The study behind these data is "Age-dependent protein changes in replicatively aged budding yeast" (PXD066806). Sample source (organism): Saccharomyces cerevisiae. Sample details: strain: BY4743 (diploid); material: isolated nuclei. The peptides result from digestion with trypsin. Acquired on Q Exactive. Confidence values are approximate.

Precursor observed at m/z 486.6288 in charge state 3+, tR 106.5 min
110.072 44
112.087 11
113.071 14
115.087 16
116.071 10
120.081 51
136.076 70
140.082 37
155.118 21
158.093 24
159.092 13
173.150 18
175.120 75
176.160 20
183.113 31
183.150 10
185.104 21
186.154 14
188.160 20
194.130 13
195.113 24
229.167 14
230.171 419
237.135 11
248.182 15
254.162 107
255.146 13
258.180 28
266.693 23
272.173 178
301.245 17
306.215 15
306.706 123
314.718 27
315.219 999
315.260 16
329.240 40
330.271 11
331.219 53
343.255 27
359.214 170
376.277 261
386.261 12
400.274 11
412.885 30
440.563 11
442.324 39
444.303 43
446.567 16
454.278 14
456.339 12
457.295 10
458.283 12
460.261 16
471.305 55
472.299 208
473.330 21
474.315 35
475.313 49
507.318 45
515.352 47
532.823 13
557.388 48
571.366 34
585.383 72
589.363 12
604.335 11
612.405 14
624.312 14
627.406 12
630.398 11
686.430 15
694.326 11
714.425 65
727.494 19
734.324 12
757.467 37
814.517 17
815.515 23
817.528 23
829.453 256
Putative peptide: (+229.16)-ELIEDPRK(+229.16), high
Formula: C59[13C]8H114N14[15N]2O19; Monoisotopic mass: 1456.8655 Da; Error: -0.7 ppm; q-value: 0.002; Protein's organism: Saccharomyces cerevisiae; Residues the ladder does not order: none
Annotated peaks:
112.087	immonium R-17
230.171	intact tag
254.162	int PR
258.180	y2-17^2+
266.693	y2^2+
306.706	y3-17^2+
315.219	y3^2+
331.219	a1
359.214	b1
376.277	y1
444.303	a2
472.299	b2
515.352	y2-17
557.388	a3
585.383	b3
612.405	y3-17
686.430	a4
714.425	b4
829.453	b5